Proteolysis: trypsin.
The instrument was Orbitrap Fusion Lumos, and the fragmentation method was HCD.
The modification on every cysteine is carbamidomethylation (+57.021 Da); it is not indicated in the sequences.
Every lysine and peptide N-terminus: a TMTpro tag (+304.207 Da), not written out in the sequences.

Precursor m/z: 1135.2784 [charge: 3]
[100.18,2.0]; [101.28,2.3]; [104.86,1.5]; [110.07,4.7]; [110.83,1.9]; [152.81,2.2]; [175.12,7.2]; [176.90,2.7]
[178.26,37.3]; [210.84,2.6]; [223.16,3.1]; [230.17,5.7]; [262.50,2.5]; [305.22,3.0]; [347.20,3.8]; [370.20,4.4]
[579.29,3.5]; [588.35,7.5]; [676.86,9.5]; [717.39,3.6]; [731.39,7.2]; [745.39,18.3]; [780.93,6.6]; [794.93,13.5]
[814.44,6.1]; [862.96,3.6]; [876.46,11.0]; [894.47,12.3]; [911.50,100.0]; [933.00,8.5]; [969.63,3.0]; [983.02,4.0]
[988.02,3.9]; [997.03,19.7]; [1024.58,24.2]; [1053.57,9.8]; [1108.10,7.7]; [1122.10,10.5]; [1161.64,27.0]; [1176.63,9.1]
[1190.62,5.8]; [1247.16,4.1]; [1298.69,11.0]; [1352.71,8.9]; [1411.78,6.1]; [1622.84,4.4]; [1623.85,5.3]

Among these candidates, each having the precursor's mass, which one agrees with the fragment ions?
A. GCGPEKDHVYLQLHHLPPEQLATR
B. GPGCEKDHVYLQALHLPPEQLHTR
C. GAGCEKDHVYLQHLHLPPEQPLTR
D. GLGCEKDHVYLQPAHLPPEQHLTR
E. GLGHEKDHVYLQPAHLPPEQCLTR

The answer is A. Looking at matched b and y ions, we get 22 for A, 9 for B, 1 for C, 3 for D and 1 for E.

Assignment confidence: confident, 99%
Fragment ions: 110.07 imm H; 175.12 y1; 305.22 cleaved tag; 347.20 y3; 579.29 b3; 588.35 y5; 676.86 b7(2+); 717.39 y6; 745.39 b8(2+); 794.93 b9(2+); 814.44 y7; 876.46 b10(2+); 894.47 y8-NH3; 911.50 y8; 933.00 b11(2+); 988.02 b12-H2O(2+); 997.03 b12(2+); 1024.58 y9; 1053.57 b13(2+); 1122.10 b14(2+); 1161.64 y10; 1190.62 b15(2+); 1247.16 b16(2+); 1298.69 y11; 1352.71 b7; 1411.78 y12